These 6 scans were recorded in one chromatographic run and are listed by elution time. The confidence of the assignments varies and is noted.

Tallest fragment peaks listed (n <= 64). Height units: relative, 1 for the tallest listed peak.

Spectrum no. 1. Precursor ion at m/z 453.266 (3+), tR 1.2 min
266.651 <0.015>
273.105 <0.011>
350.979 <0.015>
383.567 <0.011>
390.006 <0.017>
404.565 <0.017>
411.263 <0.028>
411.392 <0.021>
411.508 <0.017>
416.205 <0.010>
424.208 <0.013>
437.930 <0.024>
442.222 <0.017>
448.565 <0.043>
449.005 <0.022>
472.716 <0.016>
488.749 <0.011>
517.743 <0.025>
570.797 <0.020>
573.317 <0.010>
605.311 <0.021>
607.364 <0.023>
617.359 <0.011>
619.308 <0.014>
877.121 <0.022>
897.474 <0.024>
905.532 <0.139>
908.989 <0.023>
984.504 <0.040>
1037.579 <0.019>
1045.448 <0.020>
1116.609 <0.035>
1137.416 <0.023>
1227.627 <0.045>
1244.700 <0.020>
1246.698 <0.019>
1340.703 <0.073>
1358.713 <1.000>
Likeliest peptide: not identified

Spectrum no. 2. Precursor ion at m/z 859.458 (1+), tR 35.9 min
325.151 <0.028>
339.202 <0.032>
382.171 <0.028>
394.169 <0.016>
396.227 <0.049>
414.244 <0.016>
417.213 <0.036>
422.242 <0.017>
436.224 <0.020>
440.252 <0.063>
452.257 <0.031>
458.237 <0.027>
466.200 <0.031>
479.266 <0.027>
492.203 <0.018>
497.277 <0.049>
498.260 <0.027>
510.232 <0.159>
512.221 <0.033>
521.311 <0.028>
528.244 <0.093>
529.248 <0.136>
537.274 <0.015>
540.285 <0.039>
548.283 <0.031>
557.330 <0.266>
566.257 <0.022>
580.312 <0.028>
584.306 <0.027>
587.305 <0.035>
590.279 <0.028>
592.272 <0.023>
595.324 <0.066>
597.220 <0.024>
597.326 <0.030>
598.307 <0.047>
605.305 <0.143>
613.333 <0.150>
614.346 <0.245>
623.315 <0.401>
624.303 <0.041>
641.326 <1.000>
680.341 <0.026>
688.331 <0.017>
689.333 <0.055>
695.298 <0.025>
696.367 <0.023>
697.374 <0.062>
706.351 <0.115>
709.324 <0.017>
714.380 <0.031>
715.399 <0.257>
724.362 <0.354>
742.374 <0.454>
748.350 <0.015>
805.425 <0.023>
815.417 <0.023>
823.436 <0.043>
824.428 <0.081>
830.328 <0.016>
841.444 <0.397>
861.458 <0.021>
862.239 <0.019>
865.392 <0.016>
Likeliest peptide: GSTGPQLTV
Match confidence: good
Bond coverage: 6 of 8
What each peak is:
557.330 → y5
614.346 → y6
715.399 → y7
528.244 → b6
641.326 → b7
742.374 → b8
597.326 → y6-NH3
382.171 → b5-H2O
510.232 → b6-H2O
623.315 → b7-H2O
624.303 → b7-NH3
724.362 → b8-H2O
613.333 → a7
714.380 → a8
841.444 → parent-H2O
339.202 → internal PQL
396.227 → internal GPQL
440.252 → internal PQLT

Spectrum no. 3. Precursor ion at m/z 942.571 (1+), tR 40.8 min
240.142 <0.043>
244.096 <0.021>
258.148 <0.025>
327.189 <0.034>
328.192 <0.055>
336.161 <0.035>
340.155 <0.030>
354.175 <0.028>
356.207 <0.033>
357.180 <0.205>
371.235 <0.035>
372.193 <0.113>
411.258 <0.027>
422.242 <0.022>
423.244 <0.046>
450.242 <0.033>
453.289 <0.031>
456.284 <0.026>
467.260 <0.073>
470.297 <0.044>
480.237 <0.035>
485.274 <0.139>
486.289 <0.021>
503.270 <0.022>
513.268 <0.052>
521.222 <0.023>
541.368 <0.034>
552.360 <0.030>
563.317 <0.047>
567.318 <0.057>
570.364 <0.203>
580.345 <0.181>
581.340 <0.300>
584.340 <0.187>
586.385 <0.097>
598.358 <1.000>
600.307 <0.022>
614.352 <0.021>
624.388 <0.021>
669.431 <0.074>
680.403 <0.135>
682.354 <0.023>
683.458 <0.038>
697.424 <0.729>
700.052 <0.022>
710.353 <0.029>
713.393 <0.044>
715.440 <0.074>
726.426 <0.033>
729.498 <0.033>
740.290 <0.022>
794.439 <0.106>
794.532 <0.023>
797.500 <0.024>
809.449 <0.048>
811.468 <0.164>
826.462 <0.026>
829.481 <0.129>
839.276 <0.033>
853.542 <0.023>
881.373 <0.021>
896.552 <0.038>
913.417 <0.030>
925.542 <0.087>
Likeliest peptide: LNEKLVNL
Match confidence: good
Bond coverage: 7 of 7
What each peak is:
586.385 → y5
715.440 → y6
829.481 → y7
357.180 → b3
485.274 → b4
598.358 → b5
697.424 → b6
811.468 → b7
467.260 → b4-H2O
580.345 → b5-H2O
581.340 → b5-NH3
680.403 → b6-NH3
794.439 → b7-NH3
570.364 → a5
669.431 → a6
925.542 → parent-NH3
244.096 → internal NE
258.148 → internal EK
354.175 → internal NEK-H2O
371.235 → internal EKL
372.193 → internal NEK
470.297 → internal EKLV

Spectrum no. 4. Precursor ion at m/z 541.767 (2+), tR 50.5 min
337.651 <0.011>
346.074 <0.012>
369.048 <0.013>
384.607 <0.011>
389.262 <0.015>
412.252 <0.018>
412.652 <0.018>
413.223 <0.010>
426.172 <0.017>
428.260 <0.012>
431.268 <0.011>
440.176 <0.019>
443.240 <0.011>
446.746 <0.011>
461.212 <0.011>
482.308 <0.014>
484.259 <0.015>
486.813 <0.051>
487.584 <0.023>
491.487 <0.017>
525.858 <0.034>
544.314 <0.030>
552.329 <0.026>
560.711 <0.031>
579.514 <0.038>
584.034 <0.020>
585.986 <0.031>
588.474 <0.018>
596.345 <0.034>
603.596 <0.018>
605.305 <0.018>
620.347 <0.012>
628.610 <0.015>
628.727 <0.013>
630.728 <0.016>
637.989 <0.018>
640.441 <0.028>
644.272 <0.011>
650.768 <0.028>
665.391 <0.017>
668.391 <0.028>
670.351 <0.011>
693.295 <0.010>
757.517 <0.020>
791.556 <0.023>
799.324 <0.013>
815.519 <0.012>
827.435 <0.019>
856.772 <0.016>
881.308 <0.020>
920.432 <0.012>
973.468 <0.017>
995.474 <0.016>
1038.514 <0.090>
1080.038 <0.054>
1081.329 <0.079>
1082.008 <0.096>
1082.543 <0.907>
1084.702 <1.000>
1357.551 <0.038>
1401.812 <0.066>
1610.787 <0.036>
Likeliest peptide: not identified

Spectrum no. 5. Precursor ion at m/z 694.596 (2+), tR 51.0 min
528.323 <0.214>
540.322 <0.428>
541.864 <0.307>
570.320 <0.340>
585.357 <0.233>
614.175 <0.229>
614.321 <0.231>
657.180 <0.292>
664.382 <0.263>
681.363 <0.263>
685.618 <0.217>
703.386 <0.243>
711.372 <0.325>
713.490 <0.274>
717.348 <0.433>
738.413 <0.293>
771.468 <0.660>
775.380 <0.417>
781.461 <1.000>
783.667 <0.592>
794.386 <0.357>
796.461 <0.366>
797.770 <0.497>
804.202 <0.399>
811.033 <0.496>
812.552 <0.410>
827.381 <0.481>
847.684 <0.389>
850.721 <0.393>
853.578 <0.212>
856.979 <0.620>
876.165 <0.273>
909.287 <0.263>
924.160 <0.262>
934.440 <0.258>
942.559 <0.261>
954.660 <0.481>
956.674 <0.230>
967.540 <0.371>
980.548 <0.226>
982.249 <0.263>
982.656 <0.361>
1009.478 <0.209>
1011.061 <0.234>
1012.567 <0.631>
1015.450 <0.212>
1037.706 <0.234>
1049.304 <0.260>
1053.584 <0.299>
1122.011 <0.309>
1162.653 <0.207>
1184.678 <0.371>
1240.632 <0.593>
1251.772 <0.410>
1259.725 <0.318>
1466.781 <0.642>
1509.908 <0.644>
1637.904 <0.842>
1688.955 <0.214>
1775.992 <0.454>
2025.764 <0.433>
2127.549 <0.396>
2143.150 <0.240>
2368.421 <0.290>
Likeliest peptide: unidentified

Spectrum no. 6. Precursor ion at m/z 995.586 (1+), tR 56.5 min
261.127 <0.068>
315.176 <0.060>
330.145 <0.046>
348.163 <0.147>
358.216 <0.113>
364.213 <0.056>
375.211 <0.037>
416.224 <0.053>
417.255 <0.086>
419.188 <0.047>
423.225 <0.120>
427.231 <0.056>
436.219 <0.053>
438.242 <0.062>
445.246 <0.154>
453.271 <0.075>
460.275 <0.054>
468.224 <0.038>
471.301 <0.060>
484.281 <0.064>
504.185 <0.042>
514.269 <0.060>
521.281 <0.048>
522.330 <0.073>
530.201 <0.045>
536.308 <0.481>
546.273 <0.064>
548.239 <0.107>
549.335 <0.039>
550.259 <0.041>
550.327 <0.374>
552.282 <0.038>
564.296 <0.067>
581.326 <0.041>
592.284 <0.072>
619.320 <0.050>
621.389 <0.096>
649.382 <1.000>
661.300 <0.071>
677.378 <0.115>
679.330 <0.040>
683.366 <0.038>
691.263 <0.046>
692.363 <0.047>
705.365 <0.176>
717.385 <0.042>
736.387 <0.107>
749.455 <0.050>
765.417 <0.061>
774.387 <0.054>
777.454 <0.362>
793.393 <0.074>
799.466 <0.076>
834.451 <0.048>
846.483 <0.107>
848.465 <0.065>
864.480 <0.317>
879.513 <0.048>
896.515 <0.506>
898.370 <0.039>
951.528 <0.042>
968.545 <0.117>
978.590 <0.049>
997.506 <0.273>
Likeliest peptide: VPPEIIQSL
Match confidence: good
Bond coverage: 7 of 8
What each peak is:
460.275 → y4
799.466 → y7
896.515 → y8
423.225 → b4
536.308 → b5
649.382 → b6
777.454 → b7
864.480 → b8
846.483 → b8-H2O
621.389 → a6
749.455 → a7
453.271 → internal PEII
484.281 → internal EIIQ
550.327 → internal PPEII
581.326 → internal PEIIQ

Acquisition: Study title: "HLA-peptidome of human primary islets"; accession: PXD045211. The sample was taken from Homo sapiens. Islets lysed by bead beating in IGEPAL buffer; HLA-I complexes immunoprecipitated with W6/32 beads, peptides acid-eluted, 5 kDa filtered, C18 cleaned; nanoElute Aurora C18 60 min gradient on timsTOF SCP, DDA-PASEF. Experimental condition: material: pancreatic islets; clinical group: non-diabetic donor; treatment: none (untreated); extract: HLA class I-bound peptides (W6/32 immunoprecipitation). Keep in mind that nobody digested this sample with a protease before measuring it. Instrument of acquisition: timsTOF SCP.